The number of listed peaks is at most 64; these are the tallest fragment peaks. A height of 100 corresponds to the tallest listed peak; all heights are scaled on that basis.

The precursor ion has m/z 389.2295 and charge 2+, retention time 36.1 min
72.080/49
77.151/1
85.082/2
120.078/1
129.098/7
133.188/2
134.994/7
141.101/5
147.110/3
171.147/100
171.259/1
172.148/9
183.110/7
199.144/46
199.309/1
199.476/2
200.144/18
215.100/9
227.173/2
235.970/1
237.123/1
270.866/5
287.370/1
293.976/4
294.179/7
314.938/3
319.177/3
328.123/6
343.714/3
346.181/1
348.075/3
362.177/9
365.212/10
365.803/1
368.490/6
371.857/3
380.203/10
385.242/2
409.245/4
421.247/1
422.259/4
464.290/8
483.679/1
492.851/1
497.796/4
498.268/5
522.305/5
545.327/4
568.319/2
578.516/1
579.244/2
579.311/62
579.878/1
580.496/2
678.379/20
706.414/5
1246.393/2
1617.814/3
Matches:
  VVDVAFK (0.99)
Modified residues: none
Formula: C37H60N8O10
Mass error: +1.6 ppm
Matched intensity: 64%
Bond coverage: 6 of 6
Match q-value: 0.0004
From protein: ATP synthase subunit d, mitochondrial (L484_014126, W9SNX9)
Measured neutral mass: 776.444 Da
Peak annotations:
ion	m/z
y1	147.110
y2	294.179
y3	365.212
y4	464.290
y5	579.311
y6	678.379
b2	199.144
a2	171.147
internal-VD	215.100
Imm-V	72.080
Imm-F	120.078

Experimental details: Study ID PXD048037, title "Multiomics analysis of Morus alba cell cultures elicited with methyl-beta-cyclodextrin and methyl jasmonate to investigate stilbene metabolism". Species: Morus alba. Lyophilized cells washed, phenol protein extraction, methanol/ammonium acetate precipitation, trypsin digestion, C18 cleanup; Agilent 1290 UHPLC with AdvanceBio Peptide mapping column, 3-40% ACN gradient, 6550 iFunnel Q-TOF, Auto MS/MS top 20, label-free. Conditions of this sample: material: suspension culture cells; extract: total protein, phenol extraction, tryptic digest; time: 72 h. The proteins had been digested by trypsin. MS/MS on 6550 iFunnel Q-TOF LC/MS, fragmentation by CID.